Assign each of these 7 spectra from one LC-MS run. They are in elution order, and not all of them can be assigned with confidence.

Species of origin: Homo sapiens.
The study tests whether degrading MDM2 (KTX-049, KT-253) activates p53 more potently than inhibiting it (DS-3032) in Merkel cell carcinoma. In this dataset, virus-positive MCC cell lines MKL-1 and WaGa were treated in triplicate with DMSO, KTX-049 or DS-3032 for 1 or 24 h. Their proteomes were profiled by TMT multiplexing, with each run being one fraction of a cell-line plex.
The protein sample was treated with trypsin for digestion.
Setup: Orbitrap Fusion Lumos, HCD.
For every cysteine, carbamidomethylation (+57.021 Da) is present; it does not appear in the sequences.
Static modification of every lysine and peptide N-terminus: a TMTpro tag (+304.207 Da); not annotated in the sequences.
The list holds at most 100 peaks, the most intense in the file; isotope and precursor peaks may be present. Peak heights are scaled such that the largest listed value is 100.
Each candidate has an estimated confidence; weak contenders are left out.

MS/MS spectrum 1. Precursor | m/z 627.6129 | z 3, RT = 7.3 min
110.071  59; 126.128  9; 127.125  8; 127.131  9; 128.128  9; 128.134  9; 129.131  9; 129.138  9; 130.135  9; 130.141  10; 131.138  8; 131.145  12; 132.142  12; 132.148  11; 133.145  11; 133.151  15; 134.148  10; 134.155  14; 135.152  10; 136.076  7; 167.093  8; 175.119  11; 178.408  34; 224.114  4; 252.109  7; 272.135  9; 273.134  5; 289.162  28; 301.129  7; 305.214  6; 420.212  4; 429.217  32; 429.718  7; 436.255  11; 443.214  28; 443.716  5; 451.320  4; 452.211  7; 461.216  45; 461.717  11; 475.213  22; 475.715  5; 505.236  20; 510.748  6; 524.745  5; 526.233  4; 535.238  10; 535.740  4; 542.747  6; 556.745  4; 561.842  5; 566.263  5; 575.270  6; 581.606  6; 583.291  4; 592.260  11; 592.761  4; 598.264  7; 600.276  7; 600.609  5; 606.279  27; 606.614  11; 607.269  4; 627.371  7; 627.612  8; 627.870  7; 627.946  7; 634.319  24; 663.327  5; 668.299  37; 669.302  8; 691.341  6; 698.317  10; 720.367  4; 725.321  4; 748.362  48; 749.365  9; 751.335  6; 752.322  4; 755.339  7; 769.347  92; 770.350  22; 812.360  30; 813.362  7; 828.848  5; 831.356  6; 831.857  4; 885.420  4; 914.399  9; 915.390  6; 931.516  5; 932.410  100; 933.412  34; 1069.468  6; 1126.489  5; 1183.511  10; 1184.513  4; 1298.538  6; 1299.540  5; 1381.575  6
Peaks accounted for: 175.119 y1; 289.162 y2; 505.236 y4; 668.299 y5; 769.347 y6; 932.410 y7; 1069.468 y8; 535.238 y8 2+; 1126.489 y9; 1183.511 y10; 592.260 y10 2+; 1298.538 y11; 436.255 b1; 583.291 b2; 698.317 b3; 755.339 b4; 812.360 b5; 475.213 b6 2+; 556.745 b7 2+; 607.269 b8 2+; 272.135 y2-NH3; 751.335 y6-H2O; 752.322 y6-NH3; 914.399 y7-H2O; 915.390 y7-NH3; 526.233 y8-H2O 2+; 1381.575 y12-CH4SO; 634.319 b3-CH4SO; 691.341 b4-CH4SO; 748.362 b5-CH4SO; 885.420 b6-CH4SO; 598.264 b8-H2O 2+; 606.279 p-CH4SO 3+; 627.612 p 3+; 252.109 int GGH; 273.134 int HY-CO; 301.129 int HY; 110.071 immonium H; 136.076 immonium Y; 305.214 tag ion; 126.128 reporter; 127.125 reporter; 127.131 reporter; 128.128 reporter; 128.134 reporter; 129.131 reporter; 129.138 reporter; 130.135 reporter; 130.141 reporter; 131.138 reporter; 131.145 reporter; 132.142 reporter; 132.148 reporter; 133.145 reporter; 133.151 reporter; 134.148 reporter; 134.155 reporter; 135.152 reporter; 475.715 b6 2+ M+1; 535.740 y8 2+ M+1; 592.761 y10 2+ M+1; 606.614 p-CH4SO 3+ M+1; 627.946 p 3+ M+1; 669.302 y5 M+1; 749.365 b5-CH4SO M+1; 770.350 y6 M+1; 813.362 b5 M+1; 933.412 y7 M+1; 1184.513 y10 M+1; 1299.540 y11 M+1
Candidate: MM[+15.9949]N[+0.9840]GGHYTYSENR [confident]
Mass error: +0.8 ppm
From protein: Parkinson disease protein 7 (PARK7, Q99497)
Protein's organism: Homo sapiens
Order taken from the database: S10-E11

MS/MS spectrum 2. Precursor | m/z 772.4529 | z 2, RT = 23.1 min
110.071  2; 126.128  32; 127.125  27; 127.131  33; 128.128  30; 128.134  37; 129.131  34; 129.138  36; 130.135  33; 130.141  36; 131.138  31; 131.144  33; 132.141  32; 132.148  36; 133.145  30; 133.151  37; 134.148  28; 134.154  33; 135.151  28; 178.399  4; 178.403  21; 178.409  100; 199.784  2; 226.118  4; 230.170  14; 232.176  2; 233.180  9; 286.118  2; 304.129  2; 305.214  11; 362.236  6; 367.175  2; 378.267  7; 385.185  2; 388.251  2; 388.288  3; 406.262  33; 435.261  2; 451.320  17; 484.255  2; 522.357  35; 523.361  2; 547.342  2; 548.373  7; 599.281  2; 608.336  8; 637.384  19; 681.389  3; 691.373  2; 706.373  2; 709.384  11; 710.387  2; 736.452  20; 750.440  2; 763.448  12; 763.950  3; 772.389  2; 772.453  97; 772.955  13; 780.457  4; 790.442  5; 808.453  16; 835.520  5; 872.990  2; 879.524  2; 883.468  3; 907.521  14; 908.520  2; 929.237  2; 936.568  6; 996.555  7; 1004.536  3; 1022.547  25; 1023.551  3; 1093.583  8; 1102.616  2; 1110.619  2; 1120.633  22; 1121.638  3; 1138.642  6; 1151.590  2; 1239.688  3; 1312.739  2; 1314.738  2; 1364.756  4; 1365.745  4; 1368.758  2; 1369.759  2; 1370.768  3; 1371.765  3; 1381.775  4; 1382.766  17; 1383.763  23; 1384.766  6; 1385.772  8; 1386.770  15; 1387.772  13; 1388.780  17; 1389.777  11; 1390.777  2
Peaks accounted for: 451.320 y1; 522.357 y2; 637.384 y3; 736.452 y4; 835.520 y5; 936.568 y6; 1138.642 y7; 406.262 b1; 608.336 b2; 709.384 b3; 808.453 b4; 907.521 b5; 1022.547 b6; 1093.583 b7; 1120.633 y7-H2O; 691.373 b3-H2O; 790.442 b4-H2O; 1004.536 b6-H2O; 378.267 a1; 681.389 a3; 780.457 a4; 879.524 a5; 763.448 p-H2O 2+; 772.453 p 2+; 286.118 int W[+15.9949]T-H2O; 304.129 int W[+15.9949]T; 305.214 tag ion; 126.128 reporter; 127.125 reporter; 127.131 reporter; 128.128 reporter; 128.134 reporter; 129.131 reporter; 129.138 reporter; 130.135 reporter; 130.141 reporter; 131.138 reporter; 131.144 reporter; 132.141 reporter; 132.148 reporter; 133.145 reporter; 133.151 reporter; 134.148 reporter; 134.154 reporter; 135.151 reporter; 523.361 y2 M+1; 710.387 b3 M+1; 763.950 p-H2O 2+ M+1; 772.955 p 2+ M+1; 908.520 b5 M+1; 1023.551 b6 M+1; 1121.638 y7-H2O M+1
Candidate: TW[+15.9949]TVVDAK [probable]
Mass error: +0.6 ppm
From protein: X-ray repair cross-complementing protein 5 (XRCC5, P13010)
Protein's organism: Homo sapiens
Order taken from the database: none

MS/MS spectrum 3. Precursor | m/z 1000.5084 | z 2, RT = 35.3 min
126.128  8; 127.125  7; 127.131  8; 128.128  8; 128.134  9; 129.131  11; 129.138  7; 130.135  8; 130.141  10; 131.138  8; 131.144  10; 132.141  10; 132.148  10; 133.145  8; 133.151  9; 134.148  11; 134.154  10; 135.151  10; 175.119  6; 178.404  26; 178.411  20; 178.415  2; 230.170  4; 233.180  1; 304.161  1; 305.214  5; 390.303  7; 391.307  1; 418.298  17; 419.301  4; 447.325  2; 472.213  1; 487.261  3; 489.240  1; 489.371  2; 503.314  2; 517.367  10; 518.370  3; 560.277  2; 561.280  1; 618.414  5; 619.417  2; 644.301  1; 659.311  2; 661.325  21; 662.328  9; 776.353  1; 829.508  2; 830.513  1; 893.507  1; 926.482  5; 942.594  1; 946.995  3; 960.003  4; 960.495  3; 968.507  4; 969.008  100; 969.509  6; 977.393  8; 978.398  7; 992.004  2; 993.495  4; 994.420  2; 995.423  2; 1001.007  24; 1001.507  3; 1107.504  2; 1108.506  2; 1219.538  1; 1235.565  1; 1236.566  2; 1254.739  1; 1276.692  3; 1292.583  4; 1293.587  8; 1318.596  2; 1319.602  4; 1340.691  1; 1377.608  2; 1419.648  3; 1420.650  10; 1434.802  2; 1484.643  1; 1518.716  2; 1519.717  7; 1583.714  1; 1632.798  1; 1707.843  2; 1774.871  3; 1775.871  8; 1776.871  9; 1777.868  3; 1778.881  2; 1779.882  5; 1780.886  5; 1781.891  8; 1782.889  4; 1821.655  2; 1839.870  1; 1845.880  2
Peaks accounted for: 175.119 y1; 304.161 y2; 489.240 y4; 560.277 y5; 661.325 y6; 776.353 y7; 994.420 y8; 1107.504 y9; 1235.565 y10; 418.298 b1; 517.367 b2; 618.414 b3; 893.507 b5; 472.213 y4-NH3; 644.301 y6-NH3; 977.393 y8-NH3; 1318.596 y11-CH4SO; 1419.648 y12-CH4SO; 1518.716 y13-CH4SO; 829.508 b5-CH4SO; 942.594 b6-CH4SO; 390.303 a1; 489.371 a2; 968.507 p-CH4SO 2+; 305.214 tag ion; 126.128 reporter; 127.125 reporter; 127.131 reporter; 128.128 reporter; 128.134 reporter; 129.131 reporter; 129.138 reporter; 130.135 reporter; 130.141 reporter; 131.138 reporter; 131.144 reporter; 132.141 reporter; 132.148 reporter; 133.145 reporter; 133.151 reporter; 134.148 reporter; 134.154 reporter; 135.151 reporter; 391.307 a1 M+1; 419.301 b1 M+1; 518.370 b2 M+1; 561.280 y5 M+1; 619.417 b3 M+1; 662.328 y6 M+1; 830.513 b5-CH4SO M+1; 978.398 y8-NH3 M+1; 995.423 y8 M+1
Candidate: LVTM[+15.9949]QIW[+31.9898]DTAGQER [probable]
Mass error: +0.9 ppm
From protein: Ras-related protein Rab-7a (RAB7A, P51149)
Protein's organism: Homo sapiens
Order taken from the database: G11-Q12

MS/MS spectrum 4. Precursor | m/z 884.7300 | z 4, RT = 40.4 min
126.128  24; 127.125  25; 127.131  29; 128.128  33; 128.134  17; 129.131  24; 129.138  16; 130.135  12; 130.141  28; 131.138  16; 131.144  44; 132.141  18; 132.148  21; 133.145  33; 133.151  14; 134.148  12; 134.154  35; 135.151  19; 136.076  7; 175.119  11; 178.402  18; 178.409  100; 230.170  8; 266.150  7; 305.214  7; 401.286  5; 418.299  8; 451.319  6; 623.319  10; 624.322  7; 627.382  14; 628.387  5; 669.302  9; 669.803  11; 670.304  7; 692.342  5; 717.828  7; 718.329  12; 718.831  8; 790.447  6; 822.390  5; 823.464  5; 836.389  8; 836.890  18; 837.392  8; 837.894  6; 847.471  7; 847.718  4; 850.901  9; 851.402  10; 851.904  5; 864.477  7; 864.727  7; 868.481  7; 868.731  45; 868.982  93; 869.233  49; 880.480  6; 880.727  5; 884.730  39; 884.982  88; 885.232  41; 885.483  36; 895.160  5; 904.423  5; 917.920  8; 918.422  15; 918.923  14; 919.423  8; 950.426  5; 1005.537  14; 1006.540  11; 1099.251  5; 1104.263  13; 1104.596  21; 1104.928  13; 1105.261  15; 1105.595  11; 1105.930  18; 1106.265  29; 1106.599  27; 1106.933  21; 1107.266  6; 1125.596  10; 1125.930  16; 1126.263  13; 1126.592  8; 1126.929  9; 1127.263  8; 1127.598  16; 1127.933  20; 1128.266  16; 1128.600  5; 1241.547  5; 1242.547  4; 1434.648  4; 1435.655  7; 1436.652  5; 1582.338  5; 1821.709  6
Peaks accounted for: 175.119 y1; 401.286 y3; 627.382 y5; 790.447 y6; 1005.537 y8; 418.299 b1; 868.481 p-CH4SO 4+; 136.076 immonium Y; 305.214 tag ion; 126.128 reporter; 127.125 reporter; 127.131 reporter; 128.128 reporter; 128.134 reporter; 129.131 reporter; 129.138 reporter; 130.135 reporter; 130.141 reporter; 131.138 reporter; 131.144 reporter; 132.141 reporter; 132.148 reporter; 133.145 reporter; 133.151 reporter; 134.148 reporter; 134.154 reporter; 135.151 reporter; 628.387 y5 M+1; 868.731 p-CH4SO 4+ M+1; 868.982 p-CH4SO 4+ M+2; 869.233 p-CH4SO 4+ M+3; 1006.540 y8 M+1
Candidate: LYTEKAYKTEM[+15.9949]QDNTYPEILR isolated at M+1 [probable]
From protein: ATP-dependent RNA helicase DHX15 (DHX15, O43143)
Protein's organism: Homo sapiens
Order taken from the database: Y2-D13, N14-T15, P17-E18

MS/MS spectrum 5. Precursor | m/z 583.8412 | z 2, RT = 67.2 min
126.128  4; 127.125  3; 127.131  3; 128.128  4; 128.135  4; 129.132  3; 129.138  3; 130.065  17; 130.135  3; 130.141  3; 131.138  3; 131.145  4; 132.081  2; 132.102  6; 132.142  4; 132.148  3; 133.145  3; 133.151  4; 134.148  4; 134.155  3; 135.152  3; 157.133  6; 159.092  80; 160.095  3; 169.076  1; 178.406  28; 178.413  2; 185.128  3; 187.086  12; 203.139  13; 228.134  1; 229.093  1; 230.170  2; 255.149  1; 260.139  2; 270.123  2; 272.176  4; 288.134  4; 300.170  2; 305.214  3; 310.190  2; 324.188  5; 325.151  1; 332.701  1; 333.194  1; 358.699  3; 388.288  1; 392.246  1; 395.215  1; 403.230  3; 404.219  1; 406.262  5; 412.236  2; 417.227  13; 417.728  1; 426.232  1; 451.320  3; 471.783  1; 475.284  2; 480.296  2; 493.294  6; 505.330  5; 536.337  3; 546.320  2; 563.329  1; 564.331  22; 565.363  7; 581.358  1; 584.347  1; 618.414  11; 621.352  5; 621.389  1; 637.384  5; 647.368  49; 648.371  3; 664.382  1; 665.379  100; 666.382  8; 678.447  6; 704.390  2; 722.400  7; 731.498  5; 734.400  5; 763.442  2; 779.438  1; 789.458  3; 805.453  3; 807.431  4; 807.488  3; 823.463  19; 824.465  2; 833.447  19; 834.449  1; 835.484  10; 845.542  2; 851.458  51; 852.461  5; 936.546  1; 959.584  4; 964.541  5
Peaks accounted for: 203.139 y2; 406.262 b1; 493.294 b2; 564.331 b3; 665.379 b4; 851.458 b5; 964.541 b6; 185.128 y2-H2O; 475.284 b2-H2O; 546.320 b3-H2O; 647.368 b4-H2O; 833.447 b5-H2O; 536.337 a3; 637.384 a4; 823.463 a5; 936.546 a6; 260.139 int TW-CO; 270.123 int TW-H2O; 272.176 int WL-CO; 288.134 int TW; 300.170 int WL; 159.092 immonium W; 305.214 tag ion; 126.128 reporter; 127.125 reporter; 127.131 reporter; 128.128 reporter; 128.135 reporter; 129.132 reporter; 129.138 reporter; 130.135 reporter; 130.141 reporter; 131.138 reporter; 131.145 reporter; 132.142 reporter; 132.148 reporter; 133.145 reporter; 133.151 reporter; 134.148 reporter; 134.155 reporter; 135.152 reporter; 160.095 immonium W M+1; 648.371 b4-H2O M+1; 666.382 b4 M+1; 824.465 a5 M+1; 834.449 b5-H2O M+1; 852.461 b5 M+1
Candidate: TSATWLAL [confident]
Mass error: +0.9 ppm
From protein: Sodium/potassium-transporting ATPase subunit alpha-1 (ATP1A1, P05023)
Protein's organism: Homo sapiens
Termini: one end was not made by the enzyme
Order taken from the database: A7-L8

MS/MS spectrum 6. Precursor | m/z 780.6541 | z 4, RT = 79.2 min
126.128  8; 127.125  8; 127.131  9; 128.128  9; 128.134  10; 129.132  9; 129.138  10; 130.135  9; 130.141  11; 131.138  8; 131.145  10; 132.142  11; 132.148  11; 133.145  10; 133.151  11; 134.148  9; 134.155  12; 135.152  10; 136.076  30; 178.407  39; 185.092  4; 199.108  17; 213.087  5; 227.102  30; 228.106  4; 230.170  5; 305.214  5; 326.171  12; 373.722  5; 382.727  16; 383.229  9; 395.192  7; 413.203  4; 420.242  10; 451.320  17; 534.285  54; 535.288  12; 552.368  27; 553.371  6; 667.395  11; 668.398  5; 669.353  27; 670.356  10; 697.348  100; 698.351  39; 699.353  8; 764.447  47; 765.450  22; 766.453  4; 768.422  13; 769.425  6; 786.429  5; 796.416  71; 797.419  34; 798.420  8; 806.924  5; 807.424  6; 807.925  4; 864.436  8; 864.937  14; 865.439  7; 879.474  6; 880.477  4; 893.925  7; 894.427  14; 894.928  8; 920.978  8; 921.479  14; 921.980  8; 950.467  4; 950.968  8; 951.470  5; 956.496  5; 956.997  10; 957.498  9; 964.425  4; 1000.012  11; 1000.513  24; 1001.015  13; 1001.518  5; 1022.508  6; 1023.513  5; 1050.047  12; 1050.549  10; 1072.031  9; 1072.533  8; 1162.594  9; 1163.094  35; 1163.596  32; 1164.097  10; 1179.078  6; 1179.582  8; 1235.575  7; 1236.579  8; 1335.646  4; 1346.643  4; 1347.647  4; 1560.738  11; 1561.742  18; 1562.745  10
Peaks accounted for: 451.320 y1; 552.368 y2; 667.395 y3; 764.447 y4; 382.727 y4 2+; 879.474 y5; 806.924 y11 2+; 864.436 y12 2+; 920.978 y13 2+; 956.496 y14 2+; 1000.012 y15 2+; 1162.594 y18 2+; 420.242 b1; 534.285 b2; 697.348 b3; 796.416 b4; 1022.508 b6; 373.722 y4-H2O 2+; 669.353 a3; 768.422 a4; 185.092 int DP-CO; 199.108 int PE-CO; 213.087 int DP; 227.102 int PE; 326.171 int VPE; 413.203 int PEVS; 136.076 immonium Y; 305.214 tag ion; 126.128 reporter; 127.125 reporter; 127.131 reporter; 128.128 reporter; 128.134 reporter; 129.132 reporter; 129.138 reporter; 130.135 reporter; 130.141 reporter; 131.138 reporter; 131.145 reporter; 132.142 reporter; 132.148 reporter; 133.145 reporter; 133.151 reporter; 134.148 reporter; 134.155 reporter; 135.152 reporter; 228.106 int PE M+1; 383.229 y4 2+ M+1; 535.288 b2 M+1; 553.371 y2 M+1; 668.398 y3 M+1; 670.356 a3 M+1; 698.351 b3 M+1; 699.353 b3 M+2; 765.450 y4 M+1; 766.453 y4 M+2; 769.425 a4 M+1; 797.419 b4 M+1; 798.420 b4 M+2; 807.424 y11 2+ M+1; 807.925 y11 2+ M+2; 864.937 y12 2+ M+1; 865.439 y12 2+ M+2; 880.477 y5 M+1; 921.479 y13 2+ M+1; 921.980 y13 2+ M+2; 956.997 y14 2+ M+1; 957.498 y14 2+ M+2; 1000.513 y15 2+ M+1; 1001.015 y15 2+ M+2; 1001.518 y15 2+ M+3; 1023.513 b6 M+1
Candidate: DNYVPEVSALDQEIIEVDPDTK, carrying a sodium ion in place of a proton (+21.982 Da) at an undetermined site [probable]
From protein: Small ribosomal subunit protein eS17 (RPS17, P08708)
Protein's organism: Homo sapiens

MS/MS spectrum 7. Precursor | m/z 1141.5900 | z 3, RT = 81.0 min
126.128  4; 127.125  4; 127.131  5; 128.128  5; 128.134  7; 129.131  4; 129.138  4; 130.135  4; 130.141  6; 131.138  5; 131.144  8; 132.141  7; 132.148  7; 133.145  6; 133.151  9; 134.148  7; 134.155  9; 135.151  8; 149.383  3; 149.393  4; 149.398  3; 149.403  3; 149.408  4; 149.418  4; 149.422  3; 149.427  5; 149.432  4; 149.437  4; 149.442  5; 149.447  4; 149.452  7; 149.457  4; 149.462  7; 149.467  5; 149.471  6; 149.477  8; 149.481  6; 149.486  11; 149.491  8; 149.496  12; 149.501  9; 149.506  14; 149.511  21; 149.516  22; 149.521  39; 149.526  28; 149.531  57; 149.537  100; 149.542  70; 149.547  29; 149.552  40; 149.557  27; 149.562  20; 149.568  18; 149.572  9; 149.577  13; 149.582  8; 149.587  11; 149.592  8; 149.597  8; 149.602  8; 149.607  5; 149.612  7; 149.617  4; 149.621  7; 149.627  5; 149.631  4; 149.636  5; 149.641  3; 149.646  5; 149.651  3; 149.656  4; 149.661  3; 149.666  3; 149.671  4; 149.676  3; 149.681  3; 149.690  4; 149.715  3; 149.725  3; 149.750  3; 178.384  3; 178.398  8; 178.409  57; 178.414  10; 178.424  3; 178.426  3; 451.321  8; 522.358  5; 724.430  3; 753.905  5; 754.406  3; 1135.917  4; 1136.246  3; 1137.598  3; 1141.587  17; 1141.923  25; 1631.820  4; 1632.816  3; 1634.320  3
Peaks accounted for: 451.321 y1; 522.358 y2; 724.430 y3; 1137.598 y8; 753.905 b11 2+; 1135.917 p-NH3 3+; 1141.587 p 3+; 126.128 reporter; 127.125 reporter; 127.131 reporter; 128.128 reporter; 128.134 reporter; 129.131 reporter; 129.138 reporter; 130.135 reporter; 130.141 reporter; 131.138 reporter; 131.144 reporter; 132.141 reporter; 132.148 reporter; 133.145 reporter; 133.151 reporter; 134.148 reporter; 134.155 reporter; 135.151 reporter; 754.406 b11 2+ M+1; 1136.246 p-NH3 3+ M+1; 1141.923 p 3+ M+1
Candidate: SGPFGQIFRPDNFVFGQSGAGNNW[+15.9949]AK [possible]